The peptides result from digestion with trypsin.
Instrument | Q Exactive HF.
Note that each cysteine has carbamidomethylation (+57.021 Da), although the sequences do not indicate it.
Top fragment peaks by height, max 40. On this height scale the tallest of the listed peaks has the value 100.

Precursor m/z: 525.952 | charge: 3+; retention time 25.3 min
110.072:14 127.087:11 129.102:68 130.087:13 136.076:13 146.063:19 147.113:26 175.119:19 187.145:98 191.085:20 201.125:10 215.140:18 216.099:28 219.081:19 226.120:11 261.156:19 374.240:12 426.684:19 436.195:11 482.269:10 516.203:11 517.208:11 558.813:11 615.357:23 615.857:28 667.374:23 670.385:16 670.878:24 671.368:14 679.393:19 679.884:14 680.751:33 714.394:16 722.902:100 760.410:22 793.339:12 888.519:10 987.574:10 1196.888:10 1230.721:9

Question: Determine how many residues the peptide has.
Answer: Residue count: 13.

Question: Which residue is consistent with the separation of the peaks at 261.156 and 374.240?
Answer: The distance between the peaks is 113.084, which fits the residue mass of leucine or isoleucine (L/I), 113.084.

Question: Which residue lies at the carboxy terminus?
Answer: Lysine (K)

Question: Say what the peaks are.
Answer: 129.10 (y1-H2O), 130.09 (y1-NH3), 147.11 (y1), 191.09 (a2), 216.10 (int SQ), 219.08 (b2), 261.16 (y2), 374.24 (y3), 482.27 (y12(3+)), 558.81 (y9(2+)), 615.36 (y10(2+)), 615.86 (y10(2+) iso1), 670.39 (y11-H2O(2+)), 670.88 (y11-NH3(2+)), 679.39 (y11(2+)), 714.39 (y12-NH3(2+)), 722.90 (y12(2+)), 760.41 (y6), 888.52 (y7), 987.57 (y8)

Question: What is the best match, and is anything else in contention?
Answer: {"MSQLEVKEKELNK": "confident, 99%"}